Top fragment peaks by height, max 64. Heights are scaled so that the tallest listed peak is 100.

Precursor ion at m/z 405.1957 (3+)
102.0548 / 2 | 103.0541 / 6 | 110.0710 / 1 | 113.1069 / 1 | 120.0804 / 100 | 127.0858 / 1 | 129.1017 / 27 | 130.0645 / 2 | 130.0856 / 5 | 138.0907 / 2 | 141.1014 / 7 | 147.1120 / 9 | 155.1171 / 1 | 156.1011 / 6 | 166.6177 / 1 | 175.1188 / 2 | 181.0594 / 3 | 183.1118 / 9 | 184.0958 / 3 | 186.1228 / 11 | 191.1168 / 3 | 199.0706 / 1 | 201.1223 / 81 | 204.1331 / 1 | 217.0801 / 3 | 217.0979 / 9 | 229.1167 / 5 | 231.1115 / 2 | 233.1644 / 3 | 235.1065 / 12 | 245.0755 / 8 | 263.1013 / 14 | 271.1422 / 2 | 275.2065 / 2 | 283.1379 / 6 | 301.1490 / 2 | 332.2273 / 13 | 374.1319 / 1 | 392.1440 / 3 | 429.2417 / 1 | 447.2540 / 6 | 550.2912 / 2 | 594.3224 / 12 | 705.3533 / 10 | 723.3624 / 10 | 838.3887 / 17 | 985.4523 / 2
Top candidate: DLFDEFDGKK
Reliability: very high
Modified residues: none
Formula: C55H80N12O19
Theoretical neutral mass: 1212.5663 Da
Explained intensity: 83%
Neutral mass: 1212.565 Da
Matched peaks: 120.0804 = F immonium, 201.1223 = a2, 129.1017 = y1-H2O, 838.3887 = y7, 263.1013 = internal FD, 332.2273 = y3, 594.3224 = y5, 235.1065 = internal FD-CO, 186.1228 = internal GK, 723.3624 = y6, 705.3533 = y6-H2O, 147.1120 = y1, 245.0755 = internal DE, 447.2540 = y4, 130.0856 = y1-NH3, 229.1167 = b2, 217.0801 = internal DE-CO, 392.1440 = internal FDE, 985.4523 = y8, 301.1490 = internal DGK, 102.0548 = E immonium, 275.2065 = y2, 166.6177 = y3^2+, 374.1319 = internal FDE-H2O, 429.2417 = y4-H2O

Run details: The enzyme used for digestion was trypsin. What were the spectra measured on? Q Exactive. These are deconvoluted peaks, so an ion of higher charge, the precursor included, can appear at its 1+ m/z.